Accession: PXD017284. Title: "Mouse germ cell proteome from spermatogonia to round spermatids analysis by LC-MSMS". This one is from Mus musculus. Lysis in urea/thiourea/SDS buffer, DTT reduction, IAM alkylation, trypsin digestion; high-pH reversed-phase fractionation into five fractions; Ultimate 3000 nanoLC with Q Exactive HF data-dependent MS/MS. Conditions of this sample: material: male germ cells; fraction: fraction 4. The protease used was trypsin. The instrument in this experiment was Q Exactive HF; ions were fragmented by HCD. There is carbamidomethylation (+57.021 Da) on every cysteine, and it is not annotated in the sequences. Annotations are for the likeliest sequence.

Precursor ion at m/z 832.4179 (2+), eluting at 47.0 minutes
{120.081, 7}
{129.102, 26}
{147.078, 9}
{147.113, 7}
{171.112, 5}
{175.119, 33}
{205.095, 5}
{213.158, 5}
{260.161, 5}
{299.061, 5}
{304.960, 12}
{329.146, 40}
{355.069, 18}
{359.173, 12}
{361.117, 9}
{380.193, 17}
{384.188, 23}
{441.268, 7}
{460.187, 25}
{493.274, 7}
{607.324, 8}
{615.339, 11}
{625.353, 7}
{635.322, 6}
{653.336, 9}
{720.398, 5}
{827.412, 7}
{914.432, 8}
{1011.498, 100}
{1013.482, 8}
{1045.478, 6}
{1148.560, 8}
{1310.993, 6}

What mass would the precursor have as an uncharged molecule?
Neutral mass: 1662.821 Da; formula: (m/z − 1.00728) × 2.

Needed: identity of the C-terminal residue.
Arginine, written R.

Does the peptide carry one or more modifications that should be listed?
No reportable modification.

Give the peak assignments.
mz,ion
120.081,imm F
175.119,y1
205.095,b2
615.339,y5
635.322,b6-H2O
653.336,b6
827.412,y7
914.432,y8
1011.498,y9
1148.560,b11

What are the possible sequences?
{"FGTPLHPSPDVFHGR": "confident, 99%"}

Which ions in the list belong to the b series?
b2, b6 and b11.

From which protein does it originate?
NEDD4-binding protein 2-like 2 (N4bp2l2, Q8JZS6), residues 287 to 301.